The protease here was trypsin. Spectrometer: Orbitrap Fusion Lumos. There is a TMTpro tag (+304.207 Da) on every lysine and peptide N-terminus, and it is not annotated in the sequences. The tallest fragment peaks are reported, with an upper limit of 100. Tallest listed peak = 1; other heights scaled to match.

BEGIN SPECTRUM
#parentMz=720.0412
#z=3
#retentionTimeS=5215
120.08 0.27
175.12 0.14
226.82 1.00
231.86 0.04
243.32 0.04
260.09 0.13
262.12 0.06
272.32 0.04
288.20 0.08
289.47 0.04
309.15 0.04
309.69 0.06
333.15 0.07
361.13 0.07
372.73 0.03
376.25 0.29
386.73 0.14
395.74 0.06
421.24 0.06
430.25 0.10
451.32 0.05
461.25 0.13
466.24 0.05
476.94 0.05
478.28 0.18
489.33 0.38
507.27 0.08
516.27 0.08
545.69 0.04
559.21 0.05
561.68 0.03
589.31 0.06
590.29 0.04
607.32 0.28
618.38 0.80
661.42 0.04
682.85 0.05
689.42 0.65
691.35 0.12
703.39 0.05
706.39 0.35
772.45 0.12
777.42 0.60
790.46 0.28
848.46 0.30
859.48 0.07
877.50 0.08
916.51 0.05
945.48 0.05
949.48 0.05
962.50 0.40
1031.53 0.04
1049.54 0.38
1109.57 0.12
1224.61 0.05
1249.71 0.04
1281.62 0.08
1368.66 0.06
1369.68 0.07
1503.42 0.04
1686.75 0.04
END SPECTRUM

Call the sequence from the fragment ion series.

The 3+ precursor at m/z 720.0412 corresponds to a neutral mass of 2157.102 Da.

y series, read from the C-terminus, beginning at water plus a proton (19.018):
y1 175.12: +156.10 = R
y2 288.20: +113.08 = L/I
y3 478.28: +190.08 = W(+3.99)
y4 607.32: +129.04 = E
y5 706.39: +99.07 = V
y6 777.42: +71.03 = A
y7 848.46: +71.04 = A
y8 962.50: +114.04 = N
y9 1109.57: +147.07 = F
y11 1281.62: +172.05 = a gap (could be D + G, in either order)
y12 1368.66: +87.04 = S
Delta (MH+ - last y): 789.45 = an unassigned stretch

The b-ion series, read from the N-terminus, with a start of 1.007 (one proton):
b1 376.25: +375.24 = A with the terminal +304.21
b2 489.33: +113.08 = L/I
b3 618.38: +129.05 = E
b4 689.42: +71.04 = A
b5 790.46: +101.04 = T
b6 877.50: +87.04 = S
b8 1049.54: +172.04 = a gap (could be D + G, in either order)

Reading, N- to C-terminus: ALEATS(172.04 Da)FNAAVEW[Trp->Kynurenin]LR (unresolved stretches are given as masses). Mass does not tell L from I, so L stands for either.

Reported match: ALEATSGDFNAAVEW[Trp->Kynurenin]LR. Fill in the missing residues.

GD weighs 172.048, for the gap of 172.04.
The peptide's calculated mass is 2157.103 Da.

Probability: 0.90
What each peak is:
| m/z | ion |
|---|---|
| 175.12 | y1 |
| 288.20 | y2 |
| 478.28 | y3 |
| 607.32 | y4 |
| 706.39 | y5 |
| 777.42 | y6 |
| 848.46 | y7 |
| 962.50 | y8 |
| 1109.57 | y9 |
| 1281.62 | y11 |
| 1368.66 | y12 |
| 376.25 | b1 |
| 489.33 | b2 |
| 618.38 | b3 |
| 689.42 | b4 |
| 790.46 | b5 |
| 877.50 | b6 |
| 1049.54 | b8 |
| 461.25 | y3-NH3 |
| 589.31 | y4-H2O |
| 590.29 | y4-NH3 |
| 945.48 | y8-NH3 |
| 772.45 | b5-H2O |
| 859.48 | b6-H2O |
| 1031.53 | b8-H2O |
| 661.42 | a4 |
| 260.09 | internal-SGD |
| 262.12 | internal-FN |
| 333.15 | internal-FNA |
| 361.13 | internal-TSGD |
| 120.08 | imm. F |